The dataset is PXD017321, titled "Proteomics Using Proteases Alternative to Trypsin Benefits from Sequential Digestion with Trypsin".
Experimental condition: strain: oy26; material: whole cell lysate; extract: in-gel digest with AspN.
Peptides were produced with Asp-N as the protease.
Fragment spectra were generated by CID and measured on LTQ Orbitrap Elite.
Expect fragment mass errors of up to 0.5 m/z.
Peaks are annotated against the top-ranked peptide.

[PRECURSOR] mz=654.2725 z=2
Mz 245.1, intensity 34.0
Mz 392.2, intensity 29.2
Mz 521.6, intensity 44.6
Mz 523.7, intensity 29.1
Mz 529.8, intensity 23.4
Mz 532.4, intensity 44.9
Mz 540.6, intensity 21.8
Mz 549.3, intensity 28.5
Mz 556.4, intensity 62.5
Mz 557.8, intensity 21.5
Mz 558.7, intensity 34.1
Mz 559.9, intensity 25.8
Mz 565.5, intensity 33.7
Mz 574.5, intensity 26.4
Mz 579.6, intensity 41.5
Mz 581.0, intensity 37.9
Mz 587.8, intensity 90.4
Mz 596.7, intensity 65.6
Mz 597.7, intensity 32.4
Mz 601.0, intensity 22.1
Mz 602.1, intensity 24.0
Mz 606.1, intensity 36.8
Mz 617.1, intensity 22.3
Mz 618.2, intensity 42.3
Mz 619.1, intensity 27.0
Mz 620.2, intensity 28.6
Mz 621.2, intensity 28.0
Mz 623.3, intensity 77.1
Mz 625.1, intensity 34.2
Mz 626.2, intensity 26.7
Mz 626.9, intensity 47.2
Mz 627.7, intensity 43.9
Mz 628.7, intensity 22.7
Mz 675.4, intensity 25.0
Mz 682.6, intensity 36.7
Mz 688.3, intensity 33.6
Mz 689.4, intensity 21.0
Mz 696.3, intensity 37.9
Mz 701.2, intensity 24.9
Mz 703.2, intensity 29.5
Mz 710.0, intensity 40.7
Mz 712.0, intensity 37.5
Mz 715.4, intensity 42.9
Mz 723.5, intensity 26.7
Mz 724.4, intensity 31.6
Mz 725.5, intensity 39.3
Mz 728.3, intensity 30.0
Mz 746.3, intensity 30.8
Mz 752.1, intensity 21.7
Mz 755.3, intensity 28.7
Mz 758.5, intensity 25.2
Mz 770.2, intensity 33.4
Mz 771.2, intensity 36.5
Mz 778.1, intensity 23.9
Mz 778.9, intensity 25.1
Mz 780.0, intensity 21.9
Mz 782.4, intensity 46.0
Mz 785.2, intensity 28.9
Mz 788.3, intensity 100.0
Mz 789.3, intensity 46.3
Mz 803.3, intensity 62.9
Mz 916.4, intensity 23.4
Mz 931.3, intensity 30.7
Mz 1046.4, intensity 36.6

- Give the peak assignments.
  620.2  y6
788.3  y8 +PA
916.4  y9 +K
532.4  y10++ +F
596.7  y11++ +E
245.1  b2 +DE
392.2  b3 +F
617.1  b5 +KP
688.3  b6 +A
803.3  b7 +D
931.3  b9 +GA
1046.4  b10 +D
602.1  y6-H2O
785.2  b7-H2O
789.3  y8 M+1

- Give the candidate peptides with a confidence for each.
  DEFKPADGADNE - almost certain, 99%